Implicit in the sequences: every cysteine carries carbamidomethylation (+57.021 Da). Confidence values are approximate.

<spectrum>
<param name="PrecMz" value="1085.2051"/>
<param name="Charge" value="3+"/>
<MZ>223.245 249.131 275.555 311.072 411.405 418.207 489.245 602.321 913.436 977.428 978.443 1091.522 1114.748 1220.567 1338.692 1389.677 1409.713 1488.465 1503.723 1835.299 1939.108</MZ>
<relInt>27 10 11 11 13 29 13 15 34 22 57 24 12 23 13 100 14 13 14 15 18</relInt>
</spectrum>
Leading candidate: TIIHAFDDPDVIAGQGTIGLELMEDLAGADR
How sure: tentative
Ion assignments: 1389.677: y13; 913.436: b8; 418.207: y4; 977.428: y9; 602.321: y6; 1409.713: b27-H2O++; 489.245: y5

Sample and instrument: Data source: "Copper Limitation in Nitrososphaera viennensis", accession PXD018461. Sample organism: Nitrososphaera viennensis EN76. Sample conditions: strain: EN76; material: cells; treatment: copper limitation (TETA chelator); time: 13 days; extract: TRIzol protein extract. Protease for the digest: trypsin. Spectra from Q Exactive Plus. Charge deconvolution was applied to those fragments whose charge was readable.